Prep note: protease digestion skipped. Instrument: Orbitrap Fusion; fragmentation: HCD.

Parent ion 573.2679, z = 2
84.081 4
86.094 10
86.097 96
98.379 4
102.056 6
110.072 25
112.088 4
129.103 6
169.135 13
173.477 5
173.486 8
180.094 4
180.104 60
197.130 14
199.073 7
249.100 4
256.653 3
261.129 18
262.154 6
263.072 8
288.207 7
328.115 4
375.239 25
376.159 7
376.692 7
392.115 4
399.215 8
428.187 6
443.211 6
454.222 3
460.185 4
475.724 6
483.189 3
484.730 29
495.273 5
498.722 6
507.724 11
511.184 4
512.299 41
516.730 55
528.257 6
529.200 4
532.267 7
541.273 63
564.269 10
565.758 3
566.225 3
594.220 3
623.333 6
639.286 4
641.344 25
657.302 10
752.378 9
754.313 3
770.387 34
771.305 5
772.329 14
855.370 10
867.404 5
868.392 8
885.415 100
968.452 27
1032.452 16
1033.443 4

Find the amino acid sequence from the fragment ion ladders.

Precursor m/z 573.2679, charge 2+, neutral mass 1144.521 Da.

y-ion ladder, read starting at the C-terminus, from H2O plus a proton (19.018):
y2 288.207: +269.189 = a gap that may be L/I + R (this step gives no order)
y3 375.239: +87.032 = S
y4 512.299: +137.060 = H
y5 641.344: +129.045 = E
y6 770.387: +129.043 = E
y7 885.415: +115.028 = D
y8 1032.452: +147.037 = M(+15.99)
Interval from the last y ion to the full peptide (MH+): 113.08 = L/I

Reading from the N-terminal end, the b series starts at a proton (1.007):
b2 261.129: +260.122 = a gap that may be L/I + M(+15.99), or P + Y (this step gives no order)
b3 376.159: +115.030 = D
b(n) 771.305: +395.146 = an unread stretch
MH+ minus water minus the last b ion: 356.21 = an unread stretch

Sequence with mass gaps: LM(ox)DEEHS<gap 269.189>. Leu and Ile weigh the same, so both are written L.

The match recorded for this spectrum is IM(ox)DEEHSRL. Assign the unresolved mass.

269.189: RL, 269.185 by calculation
Whole peptide: calculated 1144.518 Da, measured 1144.521.

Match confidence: near certain, 99%
Identified fragments: 885.415 (y7), 86.097 (imm L/I), 541.273 (precursor-CH4SO^2+), 516.730 (y8^2+), 512.299 (y4), 770.387 (y6), 484.730 (y8-CH4SO^2+), 968.452 (y8-CH4SO), 641.344 (y5), 375.239 (y3), 110.072 (imm H), 261.129 (b2), 1032.452 (y8), 197.130 (b2-CH4SO), 507.724 (b8^2+), 564.269 (precursor-H2O^2+), 752.378 (y6-H2O), 868.392 (y7-NH3), 263.072 (M(ox)D internal), 376.692 (y6-H2O^2+), 376.159 (b3), 288.207 (y2), 443.211 (y7^2+), 623.333 (y5-H2O), 498.722 (b8-H2O^2+), 102.056 (imm E), 495.273 (y4-NH3), 867.404 (y7-H2O), 771.305 (b6), 511.184 (DEEH internal), 392.115 (M(ox)DE internal), 112.088 (imm R-NH3), 483.189 (EEHS internal), 256.653 (y4^2+)